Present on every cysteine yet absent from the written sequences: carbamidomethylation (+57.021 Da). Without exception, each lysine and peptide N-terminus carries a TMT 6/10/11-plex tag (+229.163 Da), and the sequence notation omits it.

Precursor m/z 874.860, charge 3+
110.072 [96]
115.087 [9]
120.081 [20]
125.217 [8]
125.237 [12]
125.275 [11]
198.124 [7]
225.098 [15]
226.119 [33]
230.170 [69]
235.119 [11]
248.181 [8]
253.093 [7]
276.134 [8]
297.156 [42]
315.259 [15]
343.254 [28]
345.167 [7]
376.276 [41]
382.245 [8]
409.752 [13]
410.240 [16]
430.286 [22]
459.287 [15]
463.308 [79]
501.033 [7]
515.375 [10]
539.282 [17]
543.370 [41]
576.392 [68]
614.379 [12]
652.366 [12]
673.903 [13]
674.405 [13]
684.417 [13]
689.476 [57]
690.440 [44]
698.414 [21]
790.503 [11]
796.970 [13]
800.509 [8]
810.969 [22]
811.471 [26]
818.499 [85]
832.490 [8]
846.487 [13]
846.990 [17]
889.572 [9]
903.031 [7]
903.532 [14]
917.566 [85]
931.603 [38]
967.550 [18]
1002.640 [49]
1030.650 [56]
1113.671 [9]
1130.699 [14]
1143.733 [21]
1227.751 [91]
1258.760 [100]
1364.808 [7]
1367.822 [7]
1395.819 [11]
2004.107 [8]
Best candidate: LSLFQVLLDHPQALELLSK 0.99
Mods: only the fixed ones
Elemental formula: C117[13C]8H206N26[15N]2O32
Bonds covered: 18 of 18
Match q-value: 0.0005
Protein match: D-serine dehydratase-like domain-containing protein (A0A8C5F4R7)
Position in protein: 103-121
Taxon: Gadus morhua
Precursor neutral mass: 2621.558 Da
Order not shown by the fragments: none
Ions assigned: 1258.76 b9+, 110.07 immonium H, 1227.75 y9+, 917.57 b6+, 818.50 b5+, 463.31 y2+, 230.17 cleaved tag, 576.39 y3+, 689.48 y4+, 1030.65 b7+, 1002.64 y7+, 690.44 b4+, 297.16 internal PQA, 543.37 b3+, 376.28 y1+, 931.60 y6+, 226.12 internal PQ, 343.25 b1+, 811.47 b12++ 13C, 810.97 b12++, 430.29 b2+, 1143.73 b8+, 698.41 b10++, 120.08 immonium F, 967.55 b15++, 846.99 b13++ 13C, 539.28 internal PQALE, 410.24 internal PQAL, 225.10 internal DH-CO, 315.26 a1+, 1130.70 y8+, 903.53 b14++ 13C, 674.41 y10-H2O++ 13C, 673.90 y10-H2O++, 796.97 y12++, 846.49 b13++, 652.37 internal PQALEL, 614.38 y9++, 1395.82 b10+, 790.50 a5+, 235.12 internal HP, 515.38 a3+, 1113.67 y8-NH3+, 889.57 a6+, 276.13 internal FQ, 800.51 y5-H2O+, 1367.82 a10+, 198.12 internal PQ-CO, 253.09 internal DH, 903.03 b14++, 1364.81 y10+

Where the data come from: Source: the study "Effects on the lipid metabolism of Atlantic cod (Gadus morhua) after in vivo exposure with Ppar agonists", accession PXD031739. Taxon: Gadus morhua. Conditions of this sample: material: liver. Protease for the digest: trypsin. The instrument was Q Exactive, and the fragmentation method was HCD.